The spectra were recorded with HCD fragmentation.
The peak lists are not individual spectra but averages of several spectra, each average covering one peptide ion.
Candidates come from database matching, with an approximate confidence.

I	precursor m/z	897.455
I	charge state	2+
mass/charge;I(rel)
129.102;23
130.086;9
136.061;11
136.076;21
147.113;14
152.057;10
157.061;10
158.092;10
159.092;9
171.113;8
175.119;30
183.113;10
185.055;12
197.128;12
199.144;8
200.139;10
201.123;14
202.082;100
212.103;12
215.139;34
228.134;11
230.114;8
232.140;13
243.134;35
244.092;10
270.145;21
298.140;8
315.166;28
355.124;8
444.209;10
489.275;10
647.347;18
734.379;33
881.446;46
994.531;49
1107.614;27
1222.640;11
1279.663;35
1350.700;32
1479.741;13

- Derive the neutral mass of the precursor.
  1792.895 Da, which is the difference m/z − 1.00728 multiplied by 2.

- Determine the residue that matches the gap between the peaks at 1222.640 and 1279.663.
  Spacing 57.023 -> glycine (G), residue mass 57.021.

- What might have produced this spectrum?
  SNLEAGDILFSGTGTVGR, 0.99

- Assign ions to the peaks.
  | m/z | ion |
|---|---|
| 175.119 | y(1) |
| 232.140 | y(2) |
| 489.275 | y(5) |
| 647.347 | y(7) |
| 734.379 | y(8) |
| 881.446 | y(9) |
| 994.531 | y(10) |
| 1107.614 | y(11) |
| 1222.640 | y(12) |
| 1279.663 | y(13) |
| 1350.700 | y(14) |
| 1479.741 | y(15) |
| 202.082 | b(2) |
| 315.166 | b(3) |
| 444.209 | b(4) |
| 158.092 | y(1)-NH3 |
| 185.055 | b(2)-NH3 |
| 298.140 | b(3)-NH3 |
| 183.113 | internal TV-H2O |
| 200.139 | internal NL-CO |
| 201.123 | internal TV |
| 215.139 | internal LE-CO |
| 228.134 | internal NL |
| 243.134 | internal LE |
| 244.092 | internal AGD |

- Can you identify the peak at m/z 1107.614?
  m/z 1107.614: y(11), the last 11 residues (ILFSGTGTVGR), charge 1+.